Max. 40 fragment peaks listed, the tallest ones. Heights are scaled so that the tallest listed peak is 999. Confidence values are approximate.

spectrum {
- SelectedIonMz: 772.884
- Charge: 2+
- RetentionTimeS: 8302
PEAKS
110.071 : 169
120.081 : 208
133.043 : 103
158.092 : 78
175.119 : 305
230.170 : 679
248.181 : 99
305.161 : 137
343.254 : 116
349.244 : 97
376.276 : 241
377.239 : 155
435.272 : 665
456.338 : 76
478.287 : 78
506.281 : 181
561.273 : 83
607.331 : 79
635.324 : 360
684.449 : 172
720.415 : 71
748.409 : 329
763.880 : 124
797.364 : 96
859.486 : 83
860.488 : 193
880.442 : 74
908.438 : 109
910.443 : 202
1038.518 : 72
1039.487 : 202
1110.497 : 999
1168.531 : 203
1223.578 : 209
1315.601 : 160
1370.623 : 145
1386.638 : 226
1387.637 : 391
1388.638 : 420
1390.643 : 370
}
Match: [TMT6plex]-FEELC[Carbamidomethyl]SDLFR
Confidence: 99%
Modified residues: a TMT 6/10/11-plex tag on the N-terminus and carbamidomethylation on C5
Theoretical neutral mass: 1543.7544 Da
Bond coverage: 8 of 9
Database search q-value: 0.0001
Source protein: Heat shock protein family A (Hsp70) member 1B (LOC105260573, A0ABI7Y0D6)
Location: 302-311
Protein's organism: Felis catus
Neutral mass: 1543.753 Da
Ion assignments: {"175.119": "y1", "435.272": "y3", "797.364": "y6", "910.443": "y7", "1039.487": "y8", "1168.531": "y9", "377.239": "b1", "506.281": "b2", "635.324": "b3", "748.409": "b4", "908.438": "b5", "1110.497": "b7", "1223.578": "b8", "158.092": "y1-NH3", "305.161": "y2-NH3", "349.244": "a1", "478.287": "a2", "607.331": "a3", "720.415": "a4", "880.442": "a5", "763.880": "precursor-H2O++", "120.081": "immonium F", "133.043": "immonium C(cam)", "230.170": "cleaved tag"}

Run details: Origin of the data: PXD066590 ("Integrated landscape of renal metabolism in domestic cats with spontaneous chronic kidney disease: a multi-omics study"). Sample species: Felis catus. The sample: material: kidney medulla. Peptides were produced with trypsin as the protease. MS used: Orbitrap Fusion Lumos.